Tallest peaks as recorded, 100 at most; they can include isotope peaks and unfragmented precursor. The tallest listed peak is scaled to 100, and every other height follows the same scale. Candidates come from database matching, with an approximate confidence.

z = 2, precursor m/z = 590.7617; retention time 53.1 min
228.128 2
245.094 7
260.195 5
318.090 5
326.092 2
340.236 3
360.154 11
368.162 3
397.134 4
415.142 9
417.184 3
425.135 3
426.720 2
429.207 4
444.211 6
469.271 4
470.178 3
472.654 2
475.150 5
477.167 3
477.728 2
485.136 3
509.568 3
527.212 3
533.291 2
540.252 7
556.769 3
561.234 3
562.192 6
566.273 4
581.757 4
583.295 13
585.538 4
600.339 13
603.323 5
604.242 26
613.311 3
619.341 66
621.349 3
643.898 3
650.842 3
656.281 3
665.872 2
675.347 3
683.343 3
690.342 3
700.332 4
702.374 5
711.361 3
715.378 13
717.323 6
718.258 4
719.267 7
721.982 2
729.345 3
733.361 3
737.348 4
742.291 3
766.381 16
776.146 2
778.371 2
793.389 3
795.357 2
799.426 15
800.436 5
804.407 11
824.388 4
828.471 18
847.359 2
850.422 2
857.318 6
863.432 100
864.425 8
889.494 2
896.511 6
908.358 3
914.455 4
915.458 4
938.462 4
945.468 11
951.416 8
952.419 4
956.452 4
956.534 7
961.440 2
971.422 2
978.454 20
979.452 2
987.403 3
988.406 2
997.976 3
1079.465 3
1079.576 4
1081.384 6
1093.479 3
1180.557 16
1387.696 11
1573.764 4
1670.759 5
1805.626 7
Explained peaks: y_2+ +IK 260.20, y_5+ +PFD 619.34, y_6+ +M(ox) 766.38, y_7+ +P 863.43, y_8+ +D 978.45, y_9+ +D 1093.48, b_3+ +SDD 318.09, b_4+ +P 415.14, y_6-CH4SO+ 702.37, y_7-CH4SO+ 799.43, y_8-CH4SO+ 914.46, y_8-NH3+ 961.44, b_4-H2O+ 397.13, prec-H2O++ 581.76, internal-PFD 360.15, internal-DDPM(ox) 475.15, internal-PM(ox)PFD 604.24, internal-PM(ox)PFDI 717.32, y_7-CH4SO+ isotope 800.44, y_8-CH4SO+ isotope 915.46, y_8+ isotope 979.45
Potential peptides:
- SDDPM(ox)PFDIK - almost certain
Precursor mass error: -2.5 ppm | Bond coverage: 6 of 9 | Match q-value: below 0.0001 | From protein: Carbonyl reductase [NADPH] 3 (CBR3, O75828) | Protein positions: 97-106 | Neutral mass: 1179.509 Da

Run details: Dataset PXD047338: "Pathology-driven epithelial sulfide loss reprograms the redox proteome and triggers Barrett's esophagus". Taxonomy: Homo sapiens. Proteolysis: trypsin. Measurements were performed with timsTOF Pro 2 as the instrument.